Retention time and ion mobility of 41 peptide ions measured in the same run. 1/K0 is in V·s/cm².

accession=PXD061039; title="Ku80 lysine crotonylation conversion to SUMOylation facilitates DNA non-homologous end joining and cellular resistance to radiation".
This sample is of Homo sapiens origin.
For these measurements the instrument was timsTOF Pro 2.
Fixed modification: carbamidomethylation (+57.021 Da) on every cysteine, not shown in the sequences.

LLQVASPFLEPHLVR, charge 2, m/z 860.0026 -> 1/K0 1.149, RT 58.6 min
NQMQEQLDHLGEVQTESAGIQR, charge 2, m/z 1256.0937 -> 1/K0 1.298, RT 38.8 min
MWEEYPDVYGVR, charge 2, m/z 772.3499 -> 1/K0 0.997, RT 47.4 min
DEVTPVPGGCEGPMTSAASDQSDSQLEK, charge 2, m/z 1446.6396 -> 1/K0 1.336, RT 37.9 min
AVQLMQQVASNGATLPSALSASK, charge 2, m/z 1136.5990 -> 1/K0 1.341, RT 56.9 min
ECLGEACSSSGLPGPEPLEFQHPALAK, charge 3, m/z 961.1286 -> 1/K0 1.014, RT 51.2 min
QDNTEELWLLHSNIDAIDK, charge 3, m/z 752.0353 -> 1/K0 0.985, RT 61.5 min
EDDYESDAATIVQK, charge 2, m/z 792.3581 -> 1/K0 1.038, RT 28.8 min
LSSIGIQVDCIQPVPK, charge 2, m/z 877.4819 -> 1/K0 1.125, RT 51.0 min
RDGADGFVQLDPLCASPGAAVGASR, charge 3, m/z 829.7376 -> 1/K0 0.961, RT 55.2 min
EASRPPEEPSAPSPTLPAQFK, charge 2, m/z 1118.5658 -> 1/K0 1.235, RT 34.3 min
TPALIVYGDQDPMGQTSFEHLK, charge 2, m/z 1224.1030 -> 1/K0 1.351, RT 55.1 min
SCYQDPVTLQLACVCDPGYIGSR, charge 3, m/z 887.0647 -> 1/K0 0.990, RT 63.4 min
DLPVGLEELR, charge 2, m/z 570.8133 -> 1/K0 0.902, RT 52.8 min
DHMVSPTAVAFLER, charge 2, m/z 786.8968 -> 1/K0 1.056, RT 46.8 min
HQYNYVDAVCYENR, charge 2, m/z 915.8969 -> 1/K0 1.107, RT 22.4 min
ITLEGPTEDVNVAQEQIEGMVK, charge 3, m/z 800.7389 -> 1/K0 0.995, RT 68.7 min
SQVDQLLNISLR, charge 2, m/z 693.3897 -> 1/K0 0.976, RT 59.0 min
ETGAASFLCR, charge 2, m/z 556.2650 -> 1/K0 0.876, RT 23.6 min
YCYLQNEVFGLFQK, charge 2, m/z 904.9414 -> 1/K0 1.140, RT 74.3 min
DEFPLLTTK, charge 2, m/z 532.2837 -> 1/K0 0.872, RT 45.7 min
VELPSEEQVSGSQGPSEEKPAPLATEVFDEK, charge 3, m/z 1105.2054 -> 1/K0 1.089, RT 51.3 min
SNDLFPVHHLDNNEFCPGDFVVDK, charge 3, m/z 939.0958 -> 1/K0 1.007, RT 58.9 min
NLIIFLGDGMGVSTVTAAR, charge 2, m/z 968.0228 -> 1/K0 1.289, RT 78.4 min
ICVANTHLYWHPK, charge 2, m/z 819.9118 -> 1/K0 1.129, RT 24.2 min
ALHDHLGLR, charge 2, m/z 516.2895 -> 1/K0 0.877, RT 6.9 min
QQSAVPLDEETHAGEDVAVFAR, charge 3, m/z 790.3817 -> 1/K0 0.947, RT 43.7 min
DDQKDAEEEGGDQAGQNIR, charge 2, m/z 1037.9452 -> 1/K0 1.142, RT 7.1 min
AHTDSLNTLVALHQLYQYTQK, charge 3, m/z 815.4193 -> 1/K0 1.028, RT 56.5 min
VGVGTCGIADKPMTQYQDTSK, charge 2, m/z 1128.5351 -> 1/K0 1.228, RT 24.1 min
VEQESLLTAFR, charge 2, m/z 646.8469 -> 1/K0 0.967, RT 46.5 min
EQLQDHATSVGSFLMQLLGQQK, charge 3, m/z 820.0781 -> 1/K0 0.958, RT 81.5 min
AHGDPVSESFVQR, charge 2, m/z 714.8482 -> 1/K0 0.981, RT 14.0 min
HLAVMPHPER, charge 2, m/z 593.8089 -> 1/K0 0.929, RT 7.0 min
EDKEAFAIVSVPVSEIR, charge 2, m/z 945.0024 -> 1/K0 1.168, RT 56.9 min
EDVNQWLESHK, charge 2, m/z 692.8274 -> 1/K0 0.976, RT 26.3 min
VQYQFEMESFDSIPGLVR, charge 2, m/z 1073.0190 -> 1/K0 1.213, RT 76.6 min
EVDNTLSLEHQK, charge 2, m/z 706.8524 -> 1/K0 1.003, RT 10.7 min
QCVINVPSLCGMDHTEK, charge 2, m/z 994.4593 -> 1/K0 1.172, RT 40.8 min
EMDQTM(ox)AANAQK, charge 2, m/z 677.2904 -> 1/K0 0.943, RT 3.0 min
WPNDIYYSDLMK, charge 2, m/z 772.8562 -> 1/K0 1.050, RT 58.0 min